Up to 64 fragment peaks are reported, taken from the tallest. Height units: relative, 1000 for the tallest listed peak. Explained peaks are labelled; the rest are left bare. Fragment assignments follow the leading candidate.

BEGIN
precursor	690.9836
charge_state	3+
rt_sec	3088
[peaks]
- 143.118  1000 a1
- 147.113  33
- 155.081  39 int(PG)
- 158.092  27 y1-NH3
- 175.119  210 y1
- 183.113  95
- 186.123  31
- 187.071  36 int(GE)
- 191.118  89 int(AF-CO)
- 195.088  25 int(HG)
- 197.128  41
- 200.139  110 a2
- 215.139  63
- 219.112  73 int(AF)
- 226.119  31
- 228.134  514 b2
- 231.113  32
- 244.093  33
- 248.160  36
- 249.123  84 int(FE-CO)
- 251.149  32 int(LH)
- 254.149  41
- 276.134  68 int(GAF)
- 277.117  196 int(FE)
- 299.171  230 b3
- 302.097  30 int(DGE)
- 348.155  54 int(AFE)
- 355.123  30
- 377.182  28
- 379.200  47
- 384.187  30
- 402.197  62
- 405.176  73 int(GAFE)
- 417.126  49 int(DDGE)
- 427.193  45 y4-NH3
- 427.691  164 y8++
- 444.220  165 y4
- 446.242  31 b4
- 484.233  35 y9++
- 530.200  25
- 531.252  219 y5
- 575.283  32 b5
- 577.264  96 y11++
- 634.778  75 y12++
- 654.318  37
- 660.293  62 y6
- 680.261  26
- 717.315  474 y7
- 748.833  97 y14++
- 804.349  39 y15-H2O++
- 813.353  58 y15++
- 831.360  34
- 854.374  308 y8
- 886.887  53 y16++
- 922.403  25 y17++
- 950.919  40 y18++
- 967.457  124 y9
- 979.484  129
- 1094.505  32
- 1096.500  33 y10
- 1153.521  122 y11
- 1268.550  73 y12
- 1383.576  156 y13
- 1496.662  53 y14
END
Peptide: [Carbamidomethyl]-IGAFEIDDGELHGESPGDR
ID confidence: high
Chemical formula: C87H131N25O34
Intensity explained: 86%
Bonds covered: 16 of 18

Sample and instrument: Sample origin: Escherichia coli. Proteolysis was carried out with trypsin. How were the spectra acquired? On Q Exactive, using HCD.